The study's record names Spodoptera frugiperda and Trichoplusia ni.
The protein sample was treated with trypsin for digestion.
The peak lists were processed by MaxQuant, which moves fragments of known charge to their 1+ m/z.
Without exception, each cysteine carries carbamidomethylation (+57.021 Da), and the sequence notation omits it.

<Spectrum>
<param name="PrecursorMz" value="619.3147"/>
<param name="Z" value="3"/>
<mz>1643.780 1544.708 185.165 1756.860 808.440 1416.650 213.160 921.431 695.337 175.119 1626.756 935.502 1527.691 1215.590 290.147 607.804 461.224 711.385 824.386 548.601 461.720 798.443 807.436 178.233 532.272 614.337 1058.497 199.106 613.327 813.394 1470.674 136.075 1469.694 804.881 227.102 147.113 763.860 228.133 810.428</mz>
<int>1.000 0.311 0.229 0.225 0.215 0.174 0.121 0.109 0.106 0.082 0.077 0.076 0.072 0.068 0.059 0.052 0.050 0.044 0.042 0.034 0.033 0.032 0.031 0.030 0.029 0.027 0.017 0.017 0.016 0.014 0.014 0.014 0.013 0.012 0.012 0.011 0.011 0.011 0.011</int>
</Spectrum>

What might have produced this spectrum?
VIVQSDRHPEYLEDR
Match probability: 99%

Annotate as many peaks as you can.
175.119	y1+ +R
290.147	y2+ +D
532.272	y4+ +LE
695.337	y5+ +Y
824.386	y6+ +E
921.431	y7+ +P
461.224	y7++
1058.497	y8+ +H
607.804	y9++ +R
1416.650	y11+ +SD
1544.708	y12+ +Q
1643.780	y13+ +V
548.601	y13+++
1756.860	y14+ +I
213.160	b2+ +VI
798.443	b7+
935.502	b8+ +H
1527.691	y12-NH3+
763.860	y12-H2O++
1626.756	y13-NH3+
813.394	y13-H2O++
185.165	a2+
199.106	int(PE-CO)
227.102	int(PE)
228.133	int(VQ)
136.075	imm Y